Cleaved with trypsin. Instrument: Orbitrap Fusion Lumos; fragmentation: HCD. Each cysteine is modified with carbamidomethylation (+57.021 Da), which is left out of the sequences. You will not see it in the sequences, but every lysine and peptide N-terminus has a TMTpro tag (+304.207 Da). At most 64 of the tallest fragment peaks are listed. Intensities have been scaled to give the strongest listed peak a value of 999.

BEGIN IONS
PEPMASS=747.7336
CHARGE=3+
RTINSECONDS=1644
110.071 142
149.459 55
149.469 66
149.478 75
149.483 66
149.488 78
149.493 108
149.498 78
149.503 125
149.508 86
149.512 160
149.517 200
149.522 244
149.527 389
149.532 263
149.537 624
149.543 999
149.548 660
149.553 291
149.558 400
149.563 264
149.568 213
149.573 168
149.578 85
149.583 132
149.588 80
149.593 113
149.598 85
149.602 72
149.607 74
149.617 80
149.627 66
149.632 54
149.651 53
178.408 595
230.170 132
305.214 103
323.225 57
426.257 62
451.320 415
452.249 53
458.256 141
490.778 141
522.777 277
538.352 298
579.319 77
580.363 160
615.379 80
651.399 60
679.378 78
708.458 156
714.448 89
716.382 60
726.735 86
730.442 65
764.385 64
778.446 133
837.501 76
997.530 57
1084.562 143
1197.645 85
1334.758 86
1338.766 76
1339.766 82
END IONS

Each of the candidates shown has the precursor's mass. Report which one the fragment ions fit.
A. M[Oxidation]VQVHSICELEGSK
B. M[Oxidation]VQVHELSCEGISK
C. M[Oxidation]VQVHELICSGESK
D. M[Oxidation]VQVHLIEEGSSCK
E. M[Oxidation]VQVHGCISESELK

Answer B: M[Oxidation]VQVHELSCEGISK. Matched b and y ions: 7 for A, 13 for B, 10 for C, 5 for D and 5 for E.

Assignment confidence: 99%
Marked peaks:
ion	m/z
immonium H	110.07
whole tag	305.21
y1	451.32
b1	452.25
b5^2+	458.26
b6^2+	522.78
y2	538.35
b7^2+	579.32
b3-CH4SO	615.38
b3	679.38
y4	708.46
b4-CH4SO	714.45
b4	778.45
y5	837.50
y6	997.53
y7	1084.56
y8	1197.65